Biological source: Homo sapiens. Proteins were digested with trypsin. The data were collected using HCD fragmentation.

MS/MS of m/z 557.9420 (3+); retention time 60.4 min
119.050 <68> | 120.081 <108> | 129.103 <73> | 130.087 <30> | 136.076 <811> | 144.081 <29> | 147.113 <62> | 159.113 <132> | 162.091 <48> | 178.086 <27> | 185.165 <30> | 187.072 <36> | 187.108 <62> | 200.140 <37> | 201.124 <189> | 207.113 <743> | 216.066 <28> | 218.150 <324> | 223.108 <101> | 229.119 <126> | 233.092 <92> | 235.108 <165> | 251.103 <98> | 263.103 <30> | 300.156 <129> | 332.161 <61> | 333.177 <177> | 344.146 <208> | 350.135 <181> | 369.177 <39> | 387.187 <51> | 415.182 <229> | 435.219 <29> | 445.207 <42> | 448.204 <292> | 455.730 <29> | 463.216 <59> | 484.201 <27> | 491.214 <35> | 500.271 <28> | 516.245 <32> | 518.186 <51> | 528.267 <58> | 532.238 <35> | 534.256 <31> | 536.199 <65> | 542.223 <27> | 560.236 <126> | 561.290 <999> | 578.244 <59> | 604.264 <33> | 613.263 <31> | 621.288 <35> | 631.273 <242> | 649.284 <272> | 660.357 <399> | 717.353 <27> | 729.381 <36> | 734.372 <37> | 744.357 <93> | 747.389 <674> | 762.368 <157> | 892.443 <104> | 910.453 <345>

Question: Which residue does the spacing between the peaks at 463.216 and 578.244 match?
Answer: The gap equals 115.028 and corresponds to aspartate (D), which has a residue mass of 115.027.

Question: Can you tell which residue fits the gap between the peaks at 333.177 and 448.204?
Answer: Gap 115.027: aspartate (D), residue mass 115.027.

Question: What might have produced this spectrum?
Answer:
- SFDIDAIYSVIDDAK	almost certain, 99%

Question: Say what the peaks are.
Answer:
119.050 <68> unknown | 120.081 <108> immonium F | 129.103 <73> y(1)-H2O | 130.087 <30> y(1)-NH3 | 136.076 <811> immonium Y | 144.081 <29> unknown | 147.113 <62> y(1) | 159.113 <132> int SV-CO | 162.091 <48> unknown | 178.086 <27> unknown | 185.165 <30> unknown | 187.072 <36> int DA | 187.108 <62> int SV | 200.140 <37> y(2)-H2O | 201.124 <189> y(2)-NH3 | 207.113 <743> a(2) | 216.066 <28> unknown | 218.150 <324> y(2) | 223.108 <101> int YS-CO | 229.119 <126> int DI | 233.092 <92> int YS-H2O | 235.108 <165> b(2) | 251.103 <98> int YS | 263.103 <30> int FD | 300.156 <129> int IDA | 332.161 <61> unknown | 333.177 <177> y(3) | 344.146 <208> int DID | 350.135 <181> b(3) | 369.177 <39> unknown | 387.187 <51> unknown | 415.182 <229> int DIDA | 435.219 <29> unknown | 445.207 <42> b(4)-H2O | 448.204 <292> y(4) | 455.730 <29> y(8)++ | 463.216 <59> b(4) | 484.201 <27> unknown | 491.214 <35> int FDID | 500.271 <28> unknown | 516.245 <32> unknown | 518.186 <51> unknown | 528.267 <58> unknown | 532.238 <35> unknown | 534.256 <31> unknown | 536.199 <65> unknown | 542.223 <27> unknown | 560.236 <126> b(5)-H2O | 561.290 <999> y(5) | 578.244 <59> b(5) | 604.264 <33> unknown | 613.263 <31> unknown | 621.288 <35> a(6) | 631.273 <242> b(6)-H2O | 649.284 <272> b(6) | 660.357 <399> y(6) | 717.353 <27> unknown | 729.381 <36> y(7)-H2O | 734.372 <37> a(7) | 744.357 <93> b(7)-H2O | 747.389 <674> y(7) | 762.368 <157> b(7) | 892.443 <104> y(8)-H2O | 910.453 <345> y(8)

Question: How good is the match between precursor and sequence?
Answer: m/z (calc) = 557.9419; error = +0.1 ppm.

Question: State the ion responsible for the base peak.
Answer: The signal at m/z 561.290 is annotated y(5): the last 5 residues (IDDAK), charge 1+.